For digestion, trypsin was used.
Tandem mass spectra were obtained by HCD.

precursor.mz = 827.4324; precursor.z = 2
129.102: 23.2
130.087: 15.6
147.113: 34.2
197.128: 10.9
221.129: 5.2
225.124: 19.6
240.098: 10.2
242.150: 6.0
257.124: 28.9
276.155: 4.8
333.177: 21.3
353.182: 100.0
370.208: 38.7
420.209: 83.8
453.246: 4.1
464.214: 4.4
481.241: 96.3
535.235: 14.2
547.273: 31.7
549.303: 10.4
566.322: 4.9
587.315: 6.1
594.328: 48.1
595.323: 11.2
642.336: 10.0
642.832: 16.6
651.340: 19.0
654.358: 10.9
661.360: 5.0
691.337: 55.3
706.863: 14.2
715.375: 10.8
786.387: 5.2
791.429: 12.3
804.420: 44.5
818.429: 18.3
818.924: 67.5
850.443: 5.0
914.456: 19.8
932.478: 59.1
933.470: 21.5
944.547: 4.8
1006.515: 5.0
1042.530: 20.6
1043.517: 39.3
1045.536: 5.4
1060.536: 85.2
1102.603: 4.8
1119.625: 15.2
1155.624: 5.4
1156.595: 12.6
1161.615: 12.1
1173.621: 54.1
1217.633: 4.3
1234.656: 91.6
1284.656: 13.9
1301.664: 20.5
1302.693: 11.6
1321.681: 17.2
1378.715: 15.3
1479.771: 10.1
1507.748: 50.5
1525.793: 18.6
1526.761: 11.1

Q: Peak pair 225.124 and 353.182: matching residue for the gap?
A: For a gap of 128.058, the match is glutamine (Q), with residue mass 128.059.

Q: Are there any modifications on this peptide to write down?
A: Yes. Reportable: cyclisation to pyroglutamate on the N-terminus.

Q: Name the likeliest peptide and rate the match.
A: [Gln->pyro-Glu]-QLQQLQQLRDSGEK
Reliability: 99%

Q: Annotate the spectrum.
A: {"129.10": "y1-18", "130.09": "y1-17", "147.11": "y1", "197.13": "a2", "225.12": "b2", "242.15": "internal LQ", "257.12": "internal QQ", "276.16": "y2", "333.18": "y3", "353.18": "b3", "370.21": "internal LQQ", "420.21": "y4", "453.25": "a4", "464.21": "b4-17", "481.24": "b4", "535.24": "y5", "587.32": "y10^2", "594.33": "b5", "642.34": "y11-18^2", "642.83": "y11-17^2", "651.34": "y11^2", "691.34": "y6", "706.86": "y12-17^2", "715.38": "y12^2", "804.42": "y7", "818.43": "parent-18^2", "818.92": "parent-17^2", "850.44": "b7", "932.48": "y8", "1042.53": "y9-18", "1043.52": "y9-17", "1060.54": "y9", "1102.60": "b9-17", "1119.63": "b9", "1156.60": "y10-17", "1173.62": "y10", "1217.63": "b10-17", "1234.66": "b10", "1284.66": "y11-17", "1321.68": "b11", "1378.72": "b12", "1507.75": "b13", "1525.79": "y13-17"}

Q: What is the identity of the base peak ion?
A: The ion observed at m/z 353.182 is b3. It represents the first 3 residues (QLQ), charge 1+.

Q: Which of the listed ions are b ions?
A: b2, b3, b4, b5, b7, b9, b10, b11, b12 and b13.